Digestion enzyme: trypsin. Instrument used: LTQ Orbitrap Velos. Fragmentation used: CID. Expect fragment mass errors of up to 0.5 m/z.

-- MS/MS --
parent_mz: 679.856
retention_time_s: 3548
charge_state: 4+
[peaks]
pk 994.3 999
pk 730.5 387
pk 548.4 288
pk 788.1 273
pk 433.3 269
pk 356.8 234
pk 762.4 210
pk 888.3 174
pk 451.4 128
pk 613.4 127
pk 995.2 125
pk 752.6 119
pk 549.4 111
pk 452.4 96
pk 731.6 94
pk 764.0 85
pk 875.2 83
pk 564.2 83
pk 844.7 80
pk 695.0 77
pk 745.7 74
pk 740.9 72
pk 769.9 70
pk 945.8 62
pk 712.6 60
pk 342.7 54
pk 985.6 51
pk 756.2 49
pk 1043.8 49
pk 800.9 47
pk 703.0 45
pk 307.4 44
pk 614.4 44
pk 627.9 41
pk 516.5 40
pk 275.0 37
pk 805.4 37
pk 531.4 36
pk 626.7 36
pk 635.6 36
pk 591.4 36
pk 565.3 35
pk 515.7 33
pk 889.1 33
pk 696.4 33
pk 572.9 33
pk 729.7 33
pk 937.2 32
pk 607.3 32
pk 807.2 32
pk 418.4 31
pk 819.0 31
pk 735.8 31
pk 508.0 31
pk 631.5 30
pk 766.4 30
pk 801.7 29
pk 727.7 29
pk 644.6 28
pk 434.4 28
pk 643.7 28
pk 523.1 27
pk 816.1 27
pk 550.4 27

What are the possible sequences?
1. (itraq8)-QPTVPDSLADYITAAYVEM(ox)RR (fairly high)

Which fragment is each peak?
433.3 [b1]; 434.4 [b1 13C]; 607.3 [y4]; 613.4 [y10^2+ or b3-18]; 631.5 [b3]; 695.0 [y11^2+]; 730.5 [b4]; 731.6 [b4 13C]; 752.6 [y12^2+]; 762.4 [y20^3+]; 788.1 [y13^2+]; 888.3 [y15^2+]; 994.3 [y17^2+]; 1043.8 [y18^2+]